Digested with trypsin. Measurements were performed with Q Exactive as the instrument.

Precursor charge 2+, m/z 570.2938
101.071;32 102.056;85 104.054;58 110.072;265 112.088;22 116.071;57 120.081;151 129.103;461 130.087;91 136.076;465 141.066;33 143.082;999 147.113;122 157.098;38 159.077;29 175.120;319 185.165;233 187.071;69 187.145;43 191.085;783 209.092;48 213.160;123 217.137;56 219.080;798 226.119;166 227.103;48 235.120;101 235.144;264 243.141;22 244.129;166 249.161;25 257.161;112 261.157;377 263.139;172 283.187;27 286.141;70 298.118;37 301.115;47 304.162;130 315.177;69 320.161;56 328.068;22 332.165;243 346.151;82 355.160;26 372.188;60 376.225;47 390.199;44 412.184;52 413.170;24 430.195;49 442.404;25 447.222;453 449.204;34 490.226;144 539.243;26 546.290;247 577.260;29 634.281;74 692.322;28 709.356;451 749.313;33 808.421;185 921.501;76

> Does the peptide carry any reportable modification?
Nope.

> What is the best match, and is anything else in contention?
SMLVYVGENK
Est. probability: 99%

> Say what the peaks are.
b2 (219.08) | a2 (191.09) | immonium Y (136.08) | y1-18 (129.10) | y4 (447.22) | y6 (709.36) | y2 (261.16) | int VY-28 (235.14) | y5 (546.29) | b3 (332.17) | int LV-28 (185.17) | y7 (808.42) | int VY (263.14) | y2-17 (244.13) | int LV (213.16) | y1 (147.11) | y1-17 (130.09) | immonium E (102.06) | y8 (921.50) | int VGE (286.14) | int GE (187.07) | y3-18 (372.19) | immonium M (104.05) | int YVG (320.16) | y4-17 (430.20) | int GEN (301.12) | int LVY (376.23) | y3 (390.20) | int VG (157.10) | int YVGE (449.20) | int GE-28 (159.08) | y6-17 (692.32)